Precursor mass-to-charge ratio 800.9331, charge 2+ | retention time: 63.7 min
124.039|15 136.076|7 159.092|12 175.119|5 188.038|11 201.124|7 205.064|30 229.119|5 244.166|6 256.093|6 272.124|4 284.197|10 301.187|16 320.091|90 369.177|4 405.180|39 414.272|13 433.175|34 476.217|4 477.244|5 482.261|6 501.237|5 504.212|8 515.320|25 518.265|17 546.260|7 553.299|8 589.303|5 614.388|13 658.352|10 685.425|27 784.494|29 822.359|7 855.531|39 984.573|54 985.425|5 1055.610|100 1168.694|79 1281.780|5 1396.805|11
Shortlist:
1. GM(ox)DILAEAVAVTLGPK, 99%
Mods: oxidation on M2; Formula: C70H121N17O23S; Error: -1.6 ppm; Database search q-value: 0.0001; Source protein: Chaperonin GroEL 1 (groEL1, Q05972); Taxon: Synechocystis sp.; Order taken from the database: G1-M2, P15-K16
Assigned peaks: 201.124 = int. VT | 205.064 = b2+ | 229.119 = int. DI | 244.166 = y2+ | 256.093 = b3-CH4SO+ | 272.124 = int. AEA | 301.187 = y3+ | 320.091 = b3+ | 369.177 = b4-CH4SO+ | 405.180 = a4+ | 414.272 = y4+ | 433.175 = b4+ | 482.261 = b5-CH4SO+ | 515.320 = y5+ | 518.265 = a5+ | 546.260 = b5+ | 553.299 = b6-CH4SO+ | 614.388 = y6+ | 685.425 = y7+ | 784.494 = y8+ | 855.531 = y9+ | 984.573 = y10+ | 1055.610 = y11+ | 1168.694 = y12+ | 1281.780 = y13+ | 1396.805 = y14+

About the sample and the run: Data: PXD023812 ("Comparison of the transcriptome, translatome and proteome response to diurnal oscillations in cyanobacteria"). Taxonomy: Synechocystis sp. PCC 6803 substr. GT-I. Conditions of this sample: strain: PCC 6803 substrain GT-I; material: cells; medium: BG-11; setting: turbidostat photobioreactor, artificial day-night light regime, 7% CO2. The peptides result from digestion with trypsin. The instrument was Q Exactive HF, and the fragmentation method was HCD.